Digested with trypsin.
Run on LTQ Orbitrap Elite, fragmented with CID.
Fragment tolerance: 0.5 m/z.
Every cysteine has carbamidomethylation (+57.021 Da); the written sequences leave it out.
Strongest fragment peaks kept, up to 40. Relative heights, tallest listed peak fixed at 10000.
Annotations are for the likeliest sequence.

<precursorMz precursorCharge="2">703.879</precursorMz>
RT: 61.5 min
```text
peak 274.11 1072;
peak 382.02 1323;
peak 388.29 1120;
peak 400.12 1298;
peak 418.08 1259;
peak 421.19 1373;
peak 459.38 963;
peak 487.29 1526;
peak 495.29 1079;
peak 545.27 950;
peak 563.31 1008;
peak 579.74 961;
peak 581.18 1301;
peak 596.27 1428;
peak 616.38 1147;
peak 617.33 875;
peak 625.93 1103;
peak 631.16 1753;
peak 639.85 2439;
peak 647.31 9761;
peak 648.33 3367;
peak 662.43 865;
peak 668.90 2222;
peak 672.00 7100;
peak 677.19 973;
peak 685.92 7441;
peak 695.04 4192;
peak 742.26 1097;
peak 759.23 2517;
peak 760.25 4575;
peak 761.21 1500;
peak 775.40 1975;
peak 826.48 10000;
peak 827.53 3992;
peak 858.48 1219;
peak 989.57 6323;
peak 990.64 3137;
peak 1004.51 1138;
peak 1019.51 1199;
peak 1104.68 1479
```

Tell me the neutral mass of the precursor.
Evaluating 2 × (m/z − 1.00728) gives 1405.743 Da.

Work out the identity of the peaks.
ion	m/z
y3	388.29
y4	487.29
y5	616.38
y7	826.48
y8	989.57
y8(2+)	495.29
y9	1104.68
y10(2+)	596.27
y11(2+)	639.85
b5	418.08
b6	581.18
b10	1019.51
b5-H2O	400.12
p-H2O(2+)	695.04
y7+i	827.53
y8+i	990.64

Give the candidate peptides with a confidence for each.
AGSSDYPIEVLKK, firm, 99%

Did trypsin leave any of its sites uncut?
1 (after K12).

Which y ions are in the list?
y3, y4, y5, y7, y8, y9, y10 and y11.